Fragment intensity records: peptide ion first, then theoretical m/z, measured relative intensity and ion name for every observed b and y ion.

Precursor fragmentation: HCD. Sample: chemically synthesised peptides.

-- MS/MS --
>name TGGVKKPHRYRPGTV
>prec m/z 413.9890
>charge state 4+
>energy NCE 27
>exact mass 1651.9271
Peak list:
159.076|4.0% b2
216.098|1.0% b3
361.533|3.0% y9^3
403.238|2.0% b8^2
446.930|4.0% y11^3
479.953|4.0% y12^3
493.270|3.0% y8^2
498.960|27.0% y13^3
512.623|7.0% b14^3
517.967|100.0% y14^3
541.796|28.0% y9^2
605.844|8.0% y10^2
669.891|8.0% y11^2

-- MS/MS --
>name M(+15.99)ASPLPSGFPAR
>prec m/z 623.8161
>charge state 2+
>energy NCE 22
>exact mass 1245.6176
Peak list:
175.119|1.0% y1
219.080|75.0% b2
306.112|43.0% b3
343.209|13.0% y3
366.195|6.0% y7^2
403.165|2.0% b4
471.264|12.0% y9^2
490.277|1.0% y4
514.780|23.0% y10^2
516.249|28.0% b5
547.299|2.0% y5
634.331|2.0% y6
731.383|64.0% y7
844.468|3.0% y8
904.423|8.0% b9
941.520|100.0% y9
1028.552|20.0% y10
1099.589|2.0% y11

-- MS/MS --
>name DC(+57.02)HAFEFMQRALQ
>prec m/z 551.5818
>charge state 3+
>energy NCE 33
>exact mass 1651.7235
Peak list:
147.076|100.0% y1
260.160|13.0% y2
276.065|3.0% b2
316.118|2.0% b5^2
331.198|1.0% y3
373.703|5.0% y6^2
380.640|9.0% b6^2
413.124|37.0% b3
447.237|2.0% y7^2
454.174|5.0% b7^2
484.161|46.0% b4
487.299|25.0% y4
615.357|91.0% y5
631.229|27.0% b5
661.774|35.0% b10^2
697.292|36.0% b11^2
746.398|47.0% y6
753.834|7.0% b12^2
760.272|50.0% b6
893.466|13.0% y7
907.340|24.0% b7
1022.509|1.0% y8
1038.381|2.0% b8

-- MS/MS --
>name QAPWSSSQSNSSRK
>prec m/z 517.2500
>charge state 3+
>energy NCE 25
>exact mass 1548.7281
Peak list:
147.113|2.2% y1
200.103|12.0% b2
339.680|2.2% y6^2
403.709|1.1% y7^2
447.225|4.3% y8^2
477.278|2.2% y4
490.741|9.8% y9^2
534.257|27.2% y10^2
591.321|2.2% y5
627.297|17.4% y11^2
675.823|100.0% y12^2
678.353|5.4% y6
711.342|3.3% y13^2
1067.508|2.2% y10

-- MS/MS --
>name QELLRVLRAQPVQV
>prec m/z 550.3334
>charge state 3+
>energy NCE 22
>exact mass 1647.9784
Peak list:
118.086|16.0% y1
246.145|16.0% y2
258.108|1.0% b2
442.266|3.0% y4
505.311|19.0% y9^2
604.367|18.0% b10^2
696.446|6.0% y12^2
702.428|100.0% b12^2
766.457|63.0% b13^2

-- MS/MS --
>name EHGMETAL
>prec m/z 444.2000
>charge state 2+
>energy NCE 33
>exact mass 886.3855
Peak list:
132.102|100.0% y1
203.139|25.0% y2
267.109|35.0% b2
324.130|28.0% b3
455.171|23.0% b4
584.213|23.0% b5
685.261|21.0% b6

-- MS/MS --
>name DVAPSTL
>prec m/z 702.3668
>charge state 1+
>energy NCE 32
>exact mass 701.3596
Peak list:
132.102|4.0% y1
215.103|25.0% b2
233.150|34.0% y2
286.140|31.0% b3
320.182|9.0% y3
383.193|3.0% b4
417.234|100.0% y4
488.271|16.0% y5

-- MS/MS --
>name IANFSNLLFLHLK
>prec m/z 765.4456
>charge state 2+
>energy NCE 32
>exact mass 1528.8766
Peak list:
147.113|52.0% y1
185.128|58.6% b2
260.197|34.7% y2
299.171|78.7% b3
397.256|76.0% y3
510.340|45.3% y4
533.272|10.7% b5
616.364|14.7% y10^2
647.315|9.3% b6
657.408|65.3% y5
708.904|9.3% y12^2
760.399|9.3% b7
770.492|64.0% y6
883.576|20.0% y7
997.619|45.3% y8
1084.651|100.0% y9
1231.720|29.3% y10
1345.763|28.0% y11
1416.800|20.0% y12

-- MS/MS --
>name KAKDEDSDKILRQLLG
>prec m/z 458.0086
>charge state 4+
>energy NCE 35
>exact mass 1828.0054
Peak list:
189.123|57.7% y2
200.139|23.1% b2
222.134|1.9% b4^2
286.656|1.9% b5^2
328.234|5.8% b3
344.169|9.6% b6^2
377.528|3.8% b10^3
387.685|1.9% b7^2
443.261|7.7% b4
445.199|25.0% b8^2
467.256|34.6% b12^3
509.246|26.9% b9^2
509.942|100.0% b13^3
547.637|53.8% b14^3
565.788|7.7% b10^2
567.644|5.8% y15^3
571.848|3.8% y10^2
572.304|3.8% b5
586.367|19.2% y5
622.330|1.9% b11^2
629.362|1.9% y11^2
687.331|15.4% b6
699.451|40.4% y6
751.396|5.8% y13^2
764.410|42.3% b13^2
774.363|5.8% b7
812.535|5.8% y7
820.952|7.7% b14^2
889.390|23.1% b8

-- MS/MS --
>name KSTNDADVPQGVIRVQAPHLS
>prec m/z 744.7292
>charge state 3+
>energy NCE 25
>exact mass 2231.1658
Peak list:
110.071|13.3% imm. H
219.134|13.3% y2
356.193|6.7% y3
453.246|33.3% y4
546.252|13.3% b5
701.402|40.0% y13^2
732.316|20.0% b7
750.936|33.3% y14^2
808.449|13.3% y15^2
831.384|26.7% b8
843.968|26.7% y16^2
854.952|13.3% b16^2
890.471|100.0% b17^2
938.997|20.0% b18^2
1007.527|26.7% b19^2
1009.027|26.7% y19^2
1052.543|40.0% y20^2

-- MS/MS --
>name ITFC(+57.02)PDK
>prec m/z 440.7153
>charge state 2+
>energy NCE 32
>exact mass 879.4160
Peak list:
147.113|31.0% y1
215.139|21.0% b2
262.140|10.0% y2
359.193|100.0% y3
519.223|26.0% y4
666.292|54.0% y5
767.339|97.0% y6

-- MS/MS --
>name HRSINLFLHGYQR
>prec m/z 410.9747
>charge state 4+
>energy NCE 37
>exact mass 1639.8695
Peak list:
147.587|18.0% b2^2
175.119|53.0% y1
191.103|12.0% b3^2
247.645|3.0% b4^2
294.167|6.0% b2
303.178|14.0% y2
304.667|51.0% b5^2
330.664|35.0% y5^2
361.209|28.0% b6^2
381.199|10.0% b3
387.206|4.0% y6^2
434.743|8.0% b7^2
460.741|3.0% y7^2
466.241|11.0% y3
494.283|7.0% b4
517.283|2.0% y8^2
523.262|100.0% y4
608.326|41.0% b5
660.321|36.0% y5
674.362|2.0% y11^2
721.410|31.0% b6
773.405|13.0% y6
868.479|17.0% b7
920.474|5.0% y7

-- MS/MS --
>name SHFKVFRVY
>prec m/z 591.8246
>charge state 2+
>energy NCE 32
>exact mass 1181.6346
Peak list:
182.081|7.0% y1
225.098|99.0% b2
281.150|1.0% y2
372.167|30.0% b3
437.251|3.0% y3
451.753|8.0% b7^2
479.779|2.0% y7^2
500.262|3.0% b4
501.288|3.0% b8^2
548.309|18.0% y8^2
584.319|16.0% y4
599.330|4.0% b5
683.388|29.0% y5
811.482|55.0% y6
958.551|100.0% y7